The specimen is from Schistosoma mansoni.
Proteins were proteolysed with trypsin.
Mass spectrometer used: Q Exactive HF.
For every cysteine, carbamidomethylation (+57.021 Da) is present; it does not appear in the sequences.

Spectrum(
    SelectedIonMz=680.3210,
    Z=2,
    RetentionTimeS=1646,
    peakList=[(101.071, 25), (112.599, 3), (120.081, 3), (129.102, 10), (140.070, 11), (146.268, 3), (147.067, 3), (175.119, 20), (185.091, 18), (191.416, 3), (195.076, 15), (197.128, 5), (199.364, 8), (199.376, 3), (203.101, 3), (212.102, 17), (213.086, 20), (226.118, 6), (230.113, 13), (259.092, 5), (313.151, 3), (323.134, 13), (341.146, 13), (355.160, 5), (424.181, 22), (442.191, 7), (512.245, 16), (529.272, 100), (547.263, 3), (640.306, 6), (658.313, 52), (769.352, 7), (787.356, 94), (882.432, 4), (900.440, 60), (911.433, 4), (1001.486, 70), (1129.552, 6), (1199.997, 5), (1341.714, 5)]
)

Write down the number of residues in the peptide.
It contains 11 residues.

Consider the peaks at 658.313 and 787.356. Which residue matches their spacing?
The peaks are 129.043 apart, matching glutamate (E) with residue mass 129.043.

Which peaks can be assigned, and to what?
Imm-Q (101.07) | y1 (175.12) | a2 (203.10) | internal-TQ-H2O (212.10) | b2-H2O (213.09) | internal-PQ (226.12) | internal-TQ (230.11) | internal-EE (259.09) | b3-H2O (341.15) | internal-EPQ (355.16) | b4-H2O (442.19) | y4-NH3 (512.25) | y4 (529.27) | y5-H2O (640.31) | y5 (658.31) | y6-H2O (769.35) | y6 (787.36) | y7-H2O (882.43) | y7 (900.44) | y8 (1001.49) | y9 (1129.55)

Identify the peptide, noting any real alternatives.
1. ETQTLEEPQER (99%)

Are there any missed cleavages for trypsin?
Zero missed sites.

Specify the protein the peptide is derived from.
Cytoplasmic dynein intermediate chain 2, (Dhic-2), putative (A0A3Q0KTS9), residues 111 to 121 (other genes whose proteins hold it: 1).

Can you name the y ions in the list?
y1, y4, y5, y6, y7, y8 and y9.

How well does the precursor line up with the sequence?
Error -2.9 ppm vs. calculated m/z 680.3230.